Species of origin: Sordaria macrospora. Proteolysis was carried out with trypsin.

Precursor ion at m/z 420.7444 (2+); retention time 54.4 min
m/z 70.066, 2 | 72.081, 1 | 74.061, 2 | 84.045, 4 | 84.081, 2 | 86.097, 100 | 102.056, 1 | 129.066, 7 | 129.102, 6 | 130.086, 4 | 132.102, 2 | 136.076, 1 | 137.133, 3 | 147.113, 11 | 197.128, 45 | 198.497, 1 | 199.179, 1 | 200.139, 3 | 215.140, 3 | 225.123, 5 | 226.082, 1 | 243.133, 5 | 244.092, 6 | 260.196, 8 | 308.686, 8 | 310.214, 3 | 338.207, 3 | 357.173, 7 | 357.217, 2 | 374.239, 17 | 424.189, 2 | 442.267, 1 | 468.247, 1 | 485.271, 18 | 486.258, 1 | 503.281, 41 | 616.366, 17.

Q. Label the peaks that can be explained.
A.
mz,ion
84.05,a1
84.08,imm(K-NH3)
86.10,imm(L/I)
102.06,imm(E)
129.10,y1-H2O
130.09,y1-NH3
147.11,y1
197.13,a2
215.14,IE-CO internal
225.12,b2
226.08,EN-H2O internal
243.13,IE internal
244.09,EN internal
260.20,y2
308.69,y5^2
310.21,a3
338.21,b3
357.17,IEN internal
357.22,y3-NH3
374.24,y3
485.27,y4-H2O
486.26,y4-NH3
503.28,y4
616.37,y5

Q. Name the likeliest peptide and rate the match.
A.
1. (pyro)-QIIENLK, probability 0.98

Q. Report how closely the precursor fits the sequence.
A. The mass error is -1.2 ppm, as the calculated m/z is 420.7449.